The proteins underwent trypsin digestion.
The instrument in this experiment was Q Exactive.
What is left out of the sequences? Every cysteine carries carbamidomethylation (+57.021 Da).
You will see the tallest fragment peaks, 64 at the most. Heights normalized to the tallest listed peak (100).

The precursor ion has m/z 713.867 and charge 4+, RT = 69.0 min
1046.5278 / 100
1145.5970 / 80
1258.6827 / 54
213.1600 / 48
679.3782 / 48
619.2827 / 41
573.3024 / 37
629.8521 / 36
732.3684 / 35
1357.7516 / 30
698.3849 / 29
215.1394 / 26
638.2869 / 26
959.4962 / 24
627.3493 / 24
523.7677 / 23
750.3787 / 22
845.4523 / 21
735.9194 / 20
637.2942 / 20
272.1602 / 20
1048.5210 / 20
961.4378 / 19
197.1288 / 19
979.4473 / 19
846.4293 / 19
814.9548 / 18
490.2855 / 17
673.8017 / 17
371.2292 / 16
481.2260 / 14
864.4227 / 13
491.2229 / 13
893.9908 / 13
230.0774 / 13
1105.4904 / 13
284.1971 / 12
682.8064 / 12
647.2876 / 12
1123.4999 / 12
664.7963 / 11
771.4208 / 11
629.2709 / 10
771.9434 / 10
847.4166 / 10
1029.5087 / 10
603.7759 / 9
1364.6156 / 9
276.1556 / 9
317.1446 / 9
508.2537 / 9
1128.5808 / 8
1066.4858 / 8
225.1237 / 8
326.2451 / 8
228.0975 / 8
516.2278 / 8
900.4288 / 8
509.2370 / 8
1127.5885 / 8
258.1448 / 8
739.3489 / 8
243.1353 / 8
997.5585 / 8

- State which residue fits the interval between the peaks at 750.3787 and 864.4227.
  That is a gap of 114.0440, so it matches asparagine (N) (residue mass 114.0429).

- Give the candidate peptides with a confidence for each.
  ELEHQLNDSGTSAIVIVSNFAHTLEK
ID confidence: high, 99%

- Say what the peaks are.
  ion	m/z
y2	276.1556
y4	490.2855
y5	627.3493
y6	698.3849
y7	845.4523
y8	959.4962
y9	1046.5278
y9++	523.7677
y10	1145.5970
y10++	573.3024
y11	1258.6827
y12	1357.7516
y12++	679.3782
y13++	735.9194
y15++	814.9548
y17++	893.9908
b2	243.1353
b4	509.2370
b5	637.2942
b6	750.3787
b7	864.4227
b8	979.4473
b9	1066.4858
b10	1123.4999
y2-H2O	258.1448
y3-H2O	371.2292
y9-NH3	1029.5087
y10-H2O	1127.5885
b2-H2O	225.1237
b4-H2O	491.2229
b5-H2O	619.2827
b6-H2O	732.3684
b8-H2O	961.4378
b8-H2O++	481.2260
b10-H2O	1105.4904
b11-H2O++	603.7759
b12-H2O++	647.2876
b13-H2O	1364.6156
b13-H2O++	682.8064
b14-H2O++	739.3489
a2	215.1394
int(IV)	213.1600
int(ND)	230.0774
int(SAI)	272.1602
int(AIV)	284.1971
int(GTSA)	317.1446
int(IVI)	326.2451
int(LEHQ)	508.2537
y10-H2O iso1	1128.5808

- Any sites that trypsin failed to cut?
  It has none.

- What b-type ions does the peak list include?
  b2, b4, b5, b6, b7, b8, b9 and b10.